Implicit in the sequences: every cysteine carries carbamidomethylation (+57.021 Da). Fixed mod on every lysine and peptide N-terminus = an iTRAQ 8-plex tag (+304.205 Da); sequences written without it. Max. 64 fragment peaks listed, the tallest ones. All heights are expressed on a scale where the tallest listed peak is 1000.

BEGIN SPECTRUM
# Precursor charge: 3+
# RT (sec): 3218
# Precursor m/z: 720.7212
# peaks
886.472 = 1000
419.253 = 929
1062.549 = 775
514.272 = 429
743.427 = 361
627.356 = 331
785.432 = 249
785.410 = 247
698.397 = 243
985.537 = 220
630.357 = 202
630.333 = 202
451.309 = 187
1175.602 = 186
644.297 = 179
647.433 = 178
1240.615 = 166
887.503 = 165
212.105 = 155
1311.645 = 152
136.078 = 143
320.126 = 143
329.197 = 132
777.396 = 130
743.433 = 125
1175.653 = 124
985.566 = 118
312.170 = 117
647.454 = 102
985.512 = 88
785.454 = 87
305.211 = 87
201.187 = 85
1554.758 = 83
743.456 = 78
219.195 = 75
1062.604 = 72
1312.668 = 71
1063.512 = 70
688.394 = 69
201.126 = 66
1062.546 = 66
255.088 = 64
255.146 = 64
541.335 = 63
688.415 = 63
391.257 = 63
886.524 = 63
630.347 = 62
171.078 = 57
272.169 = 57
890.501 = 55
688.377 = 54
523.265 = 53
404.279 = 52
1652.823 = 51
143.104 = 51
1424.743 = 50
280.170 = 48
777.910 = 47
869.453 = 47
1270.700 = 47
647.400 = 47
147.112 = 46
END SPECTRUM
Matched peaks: 886.47 y9, 419.25 b1, 1062.55 b7, 514.27 y5, 627.36 y6, 785.43 y8, 698.40 y7, 985.54 y10, 644.30 internal-PNLFGD, 329.20 y3, 743.43 b4, 1175.65 b8, 312.17 y3-NH3, 305.21 cleaved tag, 255.15 y2-NH3, 391.26 a1, 630.35 b3, 272.17 y2, 890.50 b5, 869.45 y9-NH3, 1270.70 y13
Best candidate: NPNLFGDLVTSALGQGPR - confident
Elemental formula: C88[13C]7H154N27[15N]O29
Calculated mass: 2159.1642 Da
Precursor mass error: -10.4 ppm
Intensity explained: 54%
Backbone bonds with an ion: 13 of 17
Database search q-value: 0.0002
Neutral mass: 2159.142 Da
Stretches of unproven order: P2-N3, G6-D7, G14-Q15, P17-R18

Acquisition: The biological material was derived from Arachis hypogaea. The sample: run type: fraction series; material: shell; extract: high-pH reversed-phase peptide fraction; itraq channels: mixed treatment conditions. Proteins were proteolysed with trypsin. Recorded on TripleTOF 5600.